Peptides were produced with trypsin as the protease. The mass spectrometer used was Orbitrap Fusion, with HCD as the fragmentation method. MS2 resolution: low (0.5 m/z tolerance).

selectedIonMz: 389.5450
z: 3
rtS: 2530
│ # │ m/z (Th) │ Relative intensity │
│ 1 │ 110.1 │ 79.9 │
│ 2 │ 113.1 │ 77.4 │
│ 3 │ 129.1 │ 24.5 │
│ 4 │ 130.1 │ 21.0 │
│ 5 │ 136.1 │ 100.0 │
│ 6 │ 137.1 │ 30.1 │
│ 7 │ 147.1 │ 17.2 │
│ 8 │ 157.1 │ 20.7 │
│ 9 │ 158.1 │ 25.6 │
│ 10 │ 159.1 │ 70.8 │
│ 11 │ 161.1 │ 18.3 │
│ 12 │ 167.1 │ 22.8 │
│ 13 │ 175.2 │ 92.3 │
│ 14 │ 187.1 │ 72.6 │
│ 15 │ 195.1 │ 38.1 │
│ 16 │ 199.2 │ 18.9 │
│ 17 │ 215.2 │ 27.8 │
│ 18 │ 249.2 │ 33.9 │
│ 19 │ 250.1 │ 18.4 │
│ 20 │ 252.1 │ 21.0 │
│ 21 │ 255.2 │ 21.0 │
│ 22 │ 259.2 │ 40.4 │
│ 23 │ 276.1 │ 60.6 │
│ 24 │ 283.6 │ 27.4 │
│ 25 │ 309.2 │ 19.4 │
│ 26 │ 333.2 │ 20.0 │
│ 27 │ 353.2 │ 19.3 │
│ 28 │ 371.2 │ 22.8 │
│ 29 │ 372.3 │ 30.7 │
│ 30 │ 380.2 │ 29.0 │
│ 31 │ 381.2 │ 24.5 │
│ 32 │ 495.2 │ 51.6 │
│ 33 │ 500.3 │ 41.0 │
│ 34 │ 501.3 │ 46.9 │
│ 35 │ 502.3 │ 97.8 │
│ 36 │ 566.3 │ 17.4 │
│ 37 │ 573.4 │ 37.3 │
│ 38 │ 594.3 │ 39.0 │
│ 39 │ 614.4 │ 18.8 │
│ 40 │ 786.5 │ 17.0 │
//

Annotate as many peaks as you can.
{"110.1": "imm. H", "157.1": "y1-H2O+", "158.1": "y1-NH3+", "159.1": "a2+", "175.2": "y1+", "187.1": "b2+", "195.1": "y3++", "276.1": "y2+", "333.2": "b7++", "353.2": "a4+", "371.2": "y3-H2O+", "495.2": "b5+", "502.3": "y4+", "573.4": "y5+", "594.3": "b6+", "786.5": "y7+"}

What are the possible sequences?
DAGHNVAILTR (prob. 99%)

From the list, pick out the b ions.
b2, b5, b6 and b7.